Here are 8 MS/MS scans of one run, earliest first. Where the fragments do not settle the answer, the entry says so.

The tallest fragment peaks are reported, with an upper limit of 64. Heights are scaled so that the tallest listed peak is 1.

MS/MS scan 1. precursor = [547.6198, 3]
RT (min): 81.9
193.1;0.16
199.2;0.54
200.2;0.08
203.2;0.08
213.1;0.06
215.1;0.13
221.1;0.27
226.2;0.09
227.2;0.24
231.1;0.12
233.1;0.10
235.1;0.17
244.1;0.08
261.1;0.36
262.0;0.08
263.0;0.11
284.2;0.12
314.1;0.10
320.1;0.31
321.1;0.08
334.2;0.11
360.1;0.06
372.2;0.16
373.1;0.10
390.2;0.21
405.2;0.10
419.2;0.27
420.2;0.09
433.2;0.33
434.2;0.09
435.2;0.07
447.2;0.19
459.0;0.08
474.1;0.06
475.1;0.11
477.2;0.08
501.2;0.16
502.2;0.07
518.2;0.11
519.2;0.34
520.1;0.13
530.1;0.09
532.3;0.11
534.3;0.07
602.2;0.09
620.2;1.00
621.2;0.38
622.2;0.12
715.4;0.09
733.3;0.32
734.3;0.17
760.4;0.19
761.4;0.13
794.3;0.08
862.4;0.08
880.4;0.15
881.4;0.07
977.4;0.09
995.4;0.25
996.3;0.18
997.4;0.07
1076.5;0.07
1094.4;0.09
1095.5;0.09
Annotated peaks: no assignments
Potential peptides: unassigned

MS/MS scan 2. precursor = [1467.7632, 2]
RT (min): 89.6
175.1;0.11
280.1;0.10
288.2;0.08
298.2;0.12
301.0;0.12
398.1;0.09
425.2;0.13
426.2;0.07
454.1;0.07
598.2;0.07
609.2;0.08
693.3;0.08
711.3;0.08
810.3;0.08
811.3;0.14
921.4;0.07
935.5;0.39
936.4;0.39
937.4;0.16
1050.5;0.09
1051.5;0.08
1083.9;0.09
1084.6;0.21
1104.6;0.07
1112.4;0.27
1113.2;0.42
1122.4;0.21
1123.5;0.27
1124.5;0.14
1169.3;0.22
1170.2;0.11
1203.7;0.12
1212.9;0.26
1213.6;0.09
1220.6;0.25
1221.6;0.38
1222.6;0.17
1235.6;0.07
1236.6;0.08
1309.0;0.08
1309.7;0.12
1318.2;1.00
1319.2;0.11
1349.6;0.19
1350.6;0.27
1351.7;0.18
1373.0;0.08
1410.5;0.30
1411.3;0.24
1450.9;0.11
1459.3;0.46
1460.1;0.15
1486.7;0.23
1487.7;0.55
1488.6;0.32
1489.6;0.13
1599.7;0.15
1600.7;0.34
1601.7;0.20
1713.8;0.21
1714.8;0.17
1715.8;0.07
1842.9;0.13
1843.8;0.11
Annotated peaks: 175.1 (y1), 288.2 (y2), 425.2 (y3), 609.2 (y5), 935.5 (y7), 1050.5 (y8), 1220.6 (y10), 1349.6 (y11), 1486.7 (y12), 1599.7 (y13), 921.4 (y15++), 1112.4 (y19++), 301.0 (b3), 398.1 (b4), 598.2 (b6), 711.3 (b7), 1221.6 (b12), 1713.8 (b16), 693.3 (b7-H2O), 1222.6 (b12 M+1), 1714.8 (b16 M+1)
Potential peptides:
1. DGQPLSLGPNIEIIHEGLDYYALHIR picked at isotope +1 70%
2. DGQPLSLGPN(deam)IEIIHEGLDYYALHIR 30%

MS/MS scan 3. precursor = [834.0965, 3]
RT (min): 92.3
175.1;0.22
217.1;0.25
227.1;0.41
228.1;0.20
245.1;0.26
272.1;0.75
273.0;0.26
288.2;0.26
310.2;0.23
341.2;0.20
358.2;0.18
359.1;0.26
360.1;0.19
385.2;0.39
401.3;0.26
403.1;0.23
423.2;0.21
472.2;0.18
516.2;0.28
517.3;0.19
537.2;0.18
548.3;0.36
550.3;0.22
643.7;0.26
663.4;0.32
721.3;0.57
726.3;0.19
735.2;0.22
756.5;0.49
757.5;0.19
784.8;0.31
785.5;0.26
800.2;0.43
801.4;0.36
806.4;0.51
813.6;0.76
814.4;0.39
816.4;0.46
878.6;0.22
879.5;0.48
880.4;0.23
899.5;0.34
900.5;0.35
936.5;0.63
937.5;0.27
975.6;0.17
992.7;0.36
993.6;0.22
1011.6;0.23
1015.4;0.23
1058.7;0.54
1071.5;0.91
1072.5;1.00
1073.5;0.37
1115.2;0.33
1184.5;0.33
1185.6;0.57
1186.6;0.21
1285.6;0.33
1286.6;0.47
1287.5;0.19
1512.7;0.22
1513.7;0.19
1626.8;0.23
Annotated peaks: 175.1 (y1), 288.2 (y2), 401.3 (y3), 548.3 (y4), 663.4 (y5), 899.5 (y7), 1071.5 (y9), 1184.5 (y10), 1285.6 (y11), 643.7 (y11++), 756.5 (y13++), 784.8 (y14++), 813.6 (y15++), 936.5 (y17++), 992.7 (y18++), 1058.7 (y19++), 1115.2 (y20++), 272.1 (b3), 385.2 (b4), 516.2 (b5), 726.3 (b7-H2O), 800.2 (y6 or y22+++)
Potential peptides:
1. TGILMLN(deam)MGGPETLGDVHDFLLR 60%

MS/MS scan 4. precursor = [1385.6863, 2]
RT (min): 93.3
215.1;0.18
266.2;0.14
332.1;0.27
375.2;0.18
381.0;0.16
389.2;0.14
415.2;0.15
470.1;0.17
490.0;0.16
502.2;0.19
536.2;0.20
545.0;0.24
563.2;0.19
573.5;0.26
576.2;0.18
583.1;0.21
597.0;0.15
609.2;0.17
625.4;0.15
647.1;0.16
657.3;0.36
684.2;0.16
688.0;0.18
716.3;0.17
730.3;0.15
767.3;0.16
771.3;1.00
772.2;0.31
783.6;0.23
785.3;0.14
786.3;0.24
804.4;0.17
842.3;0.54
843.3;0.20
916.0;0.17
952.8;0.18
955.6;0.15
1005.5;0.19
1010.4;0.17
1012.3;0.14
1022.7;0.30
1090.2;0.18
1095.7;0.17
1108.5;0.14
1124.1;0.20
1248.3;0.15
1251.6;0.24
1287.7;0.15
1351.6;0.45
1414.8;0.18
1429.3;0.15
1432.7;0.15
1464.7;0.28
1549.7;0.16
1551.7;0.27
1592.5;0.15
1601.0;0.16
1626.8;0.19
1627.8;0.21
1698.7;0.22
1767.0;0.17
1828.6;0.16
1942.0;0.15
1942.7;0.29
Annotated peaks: 771.3 (y7), 842.3 (y8), 1005.5 (y9), 1351.6 (y13), 1464.7 (y14), 1551.7 (y15), 1698.7 (y16), 1942.0 (y18), 215.1 (b2), 716.3 (b7), 657.3 (y6-NH3), 1549.7 (a15), 772.2 (y7 M+1), 843.3 (y8 M+1)
Potential peptides:
1. VDGDICLLNEFSITGSTYAPEGEVLK 90%

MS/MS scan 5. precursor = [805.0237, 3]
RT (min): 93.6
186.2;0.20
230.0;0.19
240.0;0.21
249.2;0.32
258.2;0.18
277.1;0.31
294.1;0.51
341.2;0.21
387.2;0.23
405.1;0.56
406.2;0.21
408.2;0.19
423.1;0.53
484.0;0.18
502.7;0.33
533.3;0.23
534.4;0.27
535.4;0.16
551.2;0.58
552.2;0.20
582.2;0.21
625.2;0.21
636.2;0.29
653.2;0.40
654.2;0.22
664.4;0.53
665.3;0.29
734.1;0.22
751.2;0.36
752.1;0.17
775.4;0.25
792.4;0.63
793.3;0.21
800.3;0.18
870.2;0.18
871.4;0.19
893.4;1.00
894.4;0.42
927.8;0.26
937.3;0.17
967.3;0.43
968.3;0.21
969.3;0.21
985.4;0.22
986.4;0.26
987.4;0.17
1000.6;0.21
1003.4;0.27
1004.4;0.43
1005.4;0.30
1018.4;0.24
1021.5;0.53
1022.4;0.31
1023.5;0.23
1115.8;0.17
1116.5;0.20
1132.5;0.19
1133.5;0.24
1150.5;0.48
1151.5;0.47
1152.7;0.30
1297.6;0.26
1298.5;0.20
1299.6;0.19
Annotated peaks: 294.1 (y2), 423.1 (y3), 551.2 (y4), 664.4 (y5), 792.4 (y6), 893.4 (y7), 1021.5 (y8), 1150.5 (y9), 1297.6 (y10), 751.2 (b8), 985.4 (b10), 1116.5 (b11), 277.1 (y2-NH3), 405.1 (y3-H2O), 533.3 (y4-H2O), 1003.4 (y8-H2O), 1132.5 (y9-H2O), 1133.5 (y9-NH3), 653.2 (b8-H3PO4), 734.1 (b8-NH3), 800.3 (b9-H3PO4), 967.3 (b10-H2O), 1018.4 (b11-H3PO4), 186.2 (b5++ or b3), 552.2 (y4 M+1), 654.2 (b8-H3PO4 M+1), 665.3 (y5 M+1), 752.1 (b8 M+1), 793.3 (y6 M+1), 894.4 (y7 M+1), 968.3 (b10-H2O M+1), 1022.4 (y8 M+1), 1298.5 (y10 M+1)
Potential peptides:
1. AGGANS(ph)NVFSMFEQTQIQEFK 85%
2. AGGANSNVFS(ph)MFEQTQIQEFK 10%

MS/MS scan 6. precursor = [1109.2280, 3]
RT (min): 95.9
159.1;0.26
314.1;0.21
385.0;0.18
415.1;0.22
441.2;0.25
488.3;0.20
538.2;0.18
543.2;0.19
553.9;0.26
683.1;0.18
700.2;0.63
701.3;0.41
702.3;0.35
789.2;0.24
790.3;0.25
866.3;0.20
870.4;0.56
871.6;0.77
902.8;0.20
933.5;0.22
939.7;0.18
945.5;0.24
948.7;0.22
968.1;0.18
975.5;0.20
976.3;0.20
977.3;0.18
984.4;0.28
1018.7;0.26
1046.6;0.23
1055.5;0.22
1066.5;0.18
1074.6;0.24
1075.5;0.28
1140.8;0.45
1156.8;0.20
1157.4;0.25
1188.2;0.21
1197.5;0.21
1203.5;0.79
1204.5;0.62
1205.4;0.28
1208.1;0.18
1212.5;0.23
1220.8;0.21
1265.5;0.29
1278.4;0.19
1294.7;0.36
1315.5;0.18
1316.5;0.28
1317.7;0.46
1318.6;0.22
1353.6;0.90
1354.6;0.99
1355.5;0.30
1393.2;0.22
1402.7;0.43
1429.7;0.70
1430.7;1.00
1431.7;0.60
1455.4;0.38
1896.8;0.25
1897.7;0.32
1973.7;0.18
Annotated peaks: 700.2 (y6), 870.4 (y8), 1353.6 (y12), 948.7 (y17++), 1455.4 (y25++), 415.1 (b3), 789.2 (b6), 975.5 (b7), 488.3 (b7++), 1074.6 (b8), 538.2 (b8++), 1203.5 (b9), 1316.5 (b10), 1429.7 (b11), 871.6 (b14++), 159.1 (imm W), 1204.5 (b9 M+1)
Potential peptides:
1. REEFVQWVELLPDTQTPSWLGLPNNAER picked at isotope +1 65%
2. REEFVQWVELLPDTQTPSWLGLPNN(deam)AER 10%
3. REEFVQWVELLPDTQTPSWLGLPN(deam)NAER 5%

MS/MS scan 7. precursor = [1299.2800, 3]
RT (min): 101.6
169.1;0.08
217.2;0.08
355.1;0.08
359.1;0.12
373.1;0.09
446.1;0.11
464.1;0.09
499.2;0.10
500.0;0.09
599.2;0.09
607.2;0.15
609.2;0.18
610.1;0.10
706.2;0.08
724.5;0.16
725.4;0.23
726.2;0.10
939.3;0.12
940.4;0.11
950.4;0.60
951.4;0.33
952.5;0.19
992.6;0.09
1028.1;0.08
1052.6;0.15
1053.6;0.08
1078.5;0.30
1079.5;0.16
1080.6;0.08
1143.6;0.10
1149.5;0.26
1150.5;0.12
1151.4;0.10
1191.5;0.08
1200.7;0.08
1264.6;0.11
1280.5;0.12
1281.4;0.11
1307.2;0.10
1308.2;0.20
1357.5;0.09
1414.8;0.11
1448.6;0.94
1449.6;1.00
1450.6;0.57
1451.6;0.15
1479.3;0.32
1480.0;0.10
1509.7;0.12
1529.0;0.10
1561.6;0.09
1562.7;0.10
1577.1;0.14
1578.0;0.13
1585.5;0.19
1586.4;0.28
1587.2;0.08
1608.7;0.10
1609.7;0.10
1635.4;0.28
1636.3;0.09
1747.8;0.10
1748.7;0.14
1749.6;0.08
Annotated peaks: 607.2 (y5), 706.2 (y6), 950.4 (y8), 1079.5 (y9), 1150.5 (y10), 1449.6 (y13), 725.4 (y13++), 1562.7 (y14), 1748.7 (y16), 1143.6 (y21++), 1357.5 (y26++), 1414.8 (y27++), 1479.3 (y28++), 1529.0 (y29++), 1635.4 (y31++), 464.1 (b4), 939.3 (b8), 1308.2 (b25++), 359.1 (b3-H2O), 446.1 (b4-H2O), 609.2 (b5-H2O), 599.2 (a5), 610.1 (b5-H2O M+1), 951.4 (y8 M+1), 1080.6 (y9 M+1), 1151.4 (y10 M+1), 1450.6 (y13 M+1), 1749.6 (y16 M+1)
Potential peptides:
1. DTC(cam)SYVNVEDVSGAISHLSLGEIPAMAQ(deam)PFVSSEER 65%
2. DTC(cam)SYVNVEDVSGAISHLSLGEIPAMAQPFVSSEER picked at isotope +1 15%

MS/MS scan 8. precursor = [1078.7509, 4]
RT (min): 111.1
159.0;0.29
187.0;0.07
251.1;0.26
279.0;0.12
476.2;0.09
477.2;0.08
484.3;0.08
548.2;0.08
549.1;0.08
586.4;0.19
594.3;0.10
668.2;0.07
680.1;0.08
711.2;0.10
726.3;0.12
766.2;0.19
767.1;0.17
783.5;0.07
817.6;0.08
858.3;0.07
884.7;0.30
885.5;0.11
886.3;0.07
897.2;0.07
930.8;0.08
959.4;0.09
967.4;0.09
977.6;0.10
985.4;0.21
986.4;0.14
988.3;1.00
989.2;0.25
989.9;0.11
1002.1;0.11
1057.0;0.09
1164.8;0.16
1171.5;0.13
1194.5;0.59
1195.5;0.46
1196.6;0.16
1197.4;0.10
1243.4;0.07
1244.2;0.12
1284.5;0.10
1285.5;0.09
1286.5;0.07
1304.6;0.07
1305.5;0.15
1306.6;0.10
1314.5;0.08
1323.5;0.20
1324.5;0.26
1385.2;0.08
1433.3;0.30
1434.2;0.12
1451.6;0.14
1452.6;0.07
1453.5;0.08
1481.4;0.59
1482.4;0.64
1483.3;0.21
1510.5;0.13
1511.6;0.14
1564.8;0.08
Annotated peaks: 766.2 (y7), 1194.5 (y11), 1323.5 (y12), 1451.6 (y13), 726.3 (y13++), 1564.8 (y14), 1304.6 (y22++), 1481.4 (y25++), 988.3 (y25+++), 279.0 (b2), 1305.5 (y12-H2O), 548.2 (b4-H2O), 711.2 (b5-H2O), 897.2 (b7-NH3), 251.1 (a2), 159.0 (imm W), 1195.5 (y11 M+1), 1306.6 (y12-H2O M+1), 1452.6 (y13 M+1)
Potential peptides:
1. DYWTYQGSFTTPPC(cam)EEC(cam)IVWLLLKEPMTVSSDQMAK picked at isotope +1 55%
2. DYWTYQ(deam)GSFTTPPC(cam)EEC(cam)IVWLLLKEPMTVSSDQMAK 15%
3. DYWTYQGSFTTPPC(cam)EEC(cam)IVWLLLKEPMTVSSDQ(deam)MAK 10%

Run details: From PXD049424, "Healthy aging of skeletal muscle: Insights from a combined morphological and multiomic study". The biological material was derived from Homo sapiens. Label-free proteomic profiling of healthy human skeletal muscle biopsies from two groups, to describe molecular differences in muscle under physiological conditions. The proteomes of the two groups were compared as part of a combined morphological, transcriptomic and proteomic study. Sample details: material: skeletal muscle biopsy; clinical group: healthy (no neuromuscular disorder); extract: whole tissue protein lysate, tryptic digest. Enzymatic digestion was performed using trypsin. The instrument in this experiment was Orbitrap Fusion Lumos; ions were fragmented by HCD. Fragment m/z values are accurate only to about 0.5.